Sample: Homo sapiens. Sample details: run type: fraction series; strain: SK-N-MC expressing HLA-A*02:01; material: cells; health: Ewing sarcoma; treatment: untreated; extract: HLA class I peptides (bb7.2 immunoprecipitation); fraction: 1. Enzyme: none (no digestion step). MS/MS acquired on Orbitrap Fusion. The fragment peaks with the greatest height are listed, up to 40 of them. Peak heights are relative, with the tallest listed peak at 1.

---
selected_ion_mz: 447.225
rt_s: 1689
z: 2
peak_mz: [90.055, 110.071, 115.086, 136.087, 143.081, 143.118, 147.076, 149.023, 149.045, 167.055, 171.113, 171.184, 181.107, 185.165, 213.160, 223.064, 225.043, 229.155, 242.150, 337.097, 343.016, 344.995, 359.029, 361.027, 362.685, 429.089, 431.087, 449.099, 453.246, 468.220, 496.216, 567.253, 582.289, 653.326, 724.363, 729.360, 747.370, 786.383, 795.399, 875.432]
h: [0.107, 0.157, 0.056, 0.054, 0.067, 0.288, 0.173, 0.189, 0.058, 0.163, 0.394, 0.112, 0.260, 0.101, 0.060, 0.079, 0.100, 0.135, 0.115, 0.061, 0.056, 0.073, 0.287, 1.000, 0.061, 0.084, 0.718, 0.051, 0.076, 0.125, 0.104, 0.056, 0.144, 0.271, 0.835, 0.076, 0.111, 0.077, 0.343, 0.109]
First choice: VLQSM(ox)ATGA
Confidence: highly likely, 90%
Mods: oxidation on M5
Monoisotopic mass: 892.4324 Da
Source protein: Neuroserpin (SERPINI1, Q99574)
Measured neutral mass: 892.435 Da
Fragment matches:
* 147.076 = y(2)
* 747.370 = b(7)
* 90.055 = y(1)
* 185.165 = a(2)
* 786.383 = b(8)-H2O
* 729.360 = b(7)-H2O
* 213.160 = b(2)